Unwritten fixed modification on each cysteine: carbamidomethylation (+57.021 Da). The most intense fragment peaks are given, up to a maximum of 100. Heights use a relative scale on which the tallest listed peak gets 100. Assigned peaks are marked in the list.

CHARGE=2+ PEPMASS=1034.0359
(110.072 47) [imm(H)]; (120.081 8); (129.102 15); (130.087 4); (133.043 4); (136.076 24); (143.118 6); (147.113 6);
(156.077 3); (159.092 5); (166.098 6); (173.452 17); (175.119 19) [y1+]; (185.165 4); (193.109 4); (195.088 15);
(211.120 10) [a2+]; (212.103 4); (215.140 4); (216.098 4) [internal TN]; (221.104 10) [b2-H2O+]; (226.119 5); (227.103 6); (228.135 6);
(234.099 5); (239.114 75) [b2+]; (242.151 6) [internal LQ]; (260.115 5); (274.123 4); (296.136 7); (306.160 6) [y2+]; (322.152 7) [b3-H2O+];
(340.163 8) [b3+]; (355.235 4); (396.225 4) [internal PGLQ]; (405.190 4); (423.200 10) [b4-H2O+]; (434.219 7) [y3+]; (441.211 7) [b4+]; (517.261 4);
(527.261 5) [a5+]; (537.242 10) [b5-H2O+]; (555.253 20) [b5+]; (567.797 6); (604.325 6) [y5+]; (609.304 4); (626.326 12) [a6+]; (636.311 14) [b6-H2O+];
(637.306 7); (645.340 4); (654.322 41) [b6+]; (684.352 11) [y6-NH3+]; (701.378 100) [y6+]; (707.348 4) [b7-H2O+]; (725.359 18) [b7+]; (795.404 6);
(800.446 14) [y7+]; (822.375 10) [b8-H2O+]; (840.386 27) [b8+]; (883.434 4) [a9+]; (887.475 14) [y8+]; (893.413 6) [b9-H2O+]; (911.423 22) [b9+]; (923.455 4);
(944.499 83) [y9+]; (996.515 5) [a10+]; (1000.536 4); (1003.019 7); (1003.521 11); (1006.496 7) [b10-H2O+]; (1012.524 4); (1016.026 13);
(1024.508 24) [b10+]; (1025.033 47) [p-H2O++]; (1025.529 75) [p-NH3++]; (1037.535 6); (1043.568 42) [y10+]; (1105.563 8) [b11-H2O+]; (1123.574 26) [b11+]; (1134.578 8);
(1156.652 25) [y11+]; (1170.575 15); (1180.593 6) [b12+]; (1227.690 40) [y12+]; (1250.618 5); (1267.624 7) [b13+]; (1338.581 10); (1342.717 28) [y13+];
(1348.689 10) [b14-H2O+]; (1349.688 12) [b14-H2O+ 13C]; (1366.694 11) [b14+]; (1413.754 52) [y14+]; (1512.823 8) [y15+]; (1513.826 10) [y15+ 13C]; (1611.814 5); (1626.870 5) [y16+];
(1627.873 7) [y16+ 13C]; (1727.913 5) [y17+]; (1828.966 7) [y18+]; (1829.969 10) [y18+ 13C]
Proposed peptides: {"HTTTNVADALVGSVPGLQMR": "confident, 99%"}
Calculated monoisotopic mass: 2066.0579 Da
Mass error: -0.3 ppm
Bonds covered: 17 of 19
Measured neutral mass: 2066.057 Da
Residues the ladder does not order: H1-T2, G16-L17

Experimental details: Conditions of this sample: organism: mouse cecal microbiota; treatment: 100% U-13C glucose labelling; medium: deoxygenated M9 medium with 0.3 g/L sodium thioglycolate; setting: anaerobic incubation. Digestion of the proteins employed trypsin. Note that the data were acquired on Orbitrap Fusion Lumos with HCD fragmentation.